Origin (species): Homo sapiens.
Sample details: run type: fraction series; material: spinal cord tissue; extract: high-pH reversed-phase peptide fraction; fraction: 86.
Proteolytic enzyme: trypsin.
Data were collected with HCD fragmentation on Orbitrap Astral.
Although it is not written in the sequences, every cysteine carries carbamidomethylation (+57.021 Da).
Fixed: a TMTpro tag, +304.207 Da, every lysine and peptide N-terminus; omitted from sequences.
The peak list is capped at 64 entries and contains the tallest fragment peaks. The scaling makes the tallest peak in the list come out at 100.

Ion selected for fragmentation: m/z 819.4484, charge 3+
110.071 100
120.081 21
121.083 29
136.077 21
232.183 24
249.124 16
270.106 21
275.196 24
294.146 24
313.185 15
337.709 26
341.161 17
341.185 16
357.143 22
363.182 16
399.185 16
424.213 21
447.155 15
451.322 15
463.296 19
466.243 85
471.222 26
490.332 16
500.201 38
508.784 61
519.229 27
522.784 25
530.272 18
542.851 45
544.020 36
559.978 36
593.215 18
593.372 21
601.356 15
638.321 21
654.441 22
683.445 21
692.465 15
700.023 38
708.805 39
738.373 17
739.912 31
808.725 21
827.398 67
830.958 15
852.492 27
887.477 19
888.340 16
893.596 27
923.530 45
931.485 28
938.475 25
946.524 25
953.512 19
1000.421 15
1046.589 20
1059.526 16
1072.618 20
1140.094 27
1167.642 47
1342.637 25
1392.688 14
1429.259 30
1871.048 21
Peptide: ISSHSDLLALHQALELEYL (0.60)
Peak identities: Imm-H at 110.071, Imm-Y at 136.077, internal QAL at 313.185, y3 at 424.213, b6 2+ at 466.243, b7 2+ at 522.784, b11 2+ at 739.912, b13-NH3 2+ at 830.958, b14-NH3 2+ at 887.477, b6 at 931.485